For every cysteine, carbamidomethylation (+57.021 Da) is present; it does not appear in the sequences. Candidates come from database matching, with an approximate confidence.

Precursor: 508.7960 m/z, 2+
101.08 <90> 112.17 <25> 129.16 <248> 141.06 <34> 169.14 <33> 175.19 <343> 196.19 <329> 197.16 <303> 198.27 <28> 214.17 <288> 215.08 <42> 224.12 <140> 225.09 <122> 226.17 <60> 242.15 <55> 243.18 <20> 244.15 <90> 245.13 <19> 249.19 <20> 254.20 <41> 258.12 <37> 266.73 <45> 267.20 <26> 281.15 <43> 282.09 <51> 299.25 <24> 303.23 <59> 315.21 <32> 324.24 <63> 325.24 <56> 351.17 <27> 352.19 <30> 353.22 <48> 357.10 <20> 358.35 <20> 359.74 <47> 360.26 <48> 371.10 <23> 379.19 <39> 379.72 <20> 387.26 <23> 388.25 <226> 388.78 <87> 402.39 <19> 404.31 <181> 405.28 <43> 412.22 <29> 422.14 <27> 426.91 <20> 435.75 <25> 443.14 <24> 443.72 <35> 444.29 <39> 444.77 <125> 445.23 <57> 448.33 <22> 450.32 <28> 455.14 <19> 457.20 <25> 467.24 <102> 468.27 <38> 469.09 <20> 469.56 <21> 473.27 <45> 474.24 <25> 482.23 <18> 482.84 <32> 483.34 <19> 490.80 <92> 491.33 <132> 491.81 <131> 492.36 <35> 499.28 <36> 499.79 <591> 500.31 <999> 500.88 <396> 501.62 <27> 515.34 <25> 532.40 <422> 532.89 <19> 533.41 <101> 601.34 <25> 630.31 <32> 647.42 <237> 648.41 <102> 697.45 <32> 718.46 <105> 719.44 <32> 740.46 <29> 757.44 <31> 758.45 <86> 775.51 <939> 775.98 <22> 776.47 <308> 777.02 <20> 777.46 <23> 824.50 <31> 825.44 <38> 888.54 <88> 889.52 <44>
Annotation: y1 at 175.19, y2 at 303.23, y3 at 404.31, y4 at 532.40, y5 at 647.42, y6 at 718.46, y7 at 775.51, y7++ at 388.25, y8 at 888.54, y8++ at 444.77, b2 at 242.15, b3 at 299.25, y3-NH3 at 387.26, y4-NH3 at 515.34, y7-H2O at 757.44, y7-NH3 at 758.45, b2-H2O at 224.12, b3-H2O at 281.15, b3-NH3 at 282.09, b4-H2O at 352.19, b4-NH3 at 353.22, b5-H2O at 467.24, b7-NH3 at 697.45, b8-H2O at 824.50, b8-NH3 at 825.44, a1 at 101.08, a2 at 214.17, precursor-H2O++ at 499.79, y3 isotope at 405.28, y5 isotope at 648.41, y6 isotope at 719.44, y8 isotope at 889.52
Call: QLGADKTKR (very high, 99%)
PTMs: none
Chemical formula: C42H77N15O14
Calculated monoisotopic mass: 1015.5774 Da
Mass error: +0.0 ppm
Share of listed intensity explained: 48%
Cleavages seen: 8 of 8
Species: Chlamydomonas reinhardtii
Precursor neutral mass: 1015.577 Da
Residues the ladder does not order: none

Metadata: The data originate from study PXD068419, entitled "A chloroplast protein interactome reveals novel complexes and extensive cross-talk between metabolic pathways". The analysed material came from Chlamydomonas reinhardtii. Digestion: trypsin. Tandem mass spectra were obtained on Orbitrap Fusion Lumos. Expect fragment mass errors of up to 0.5 m/z.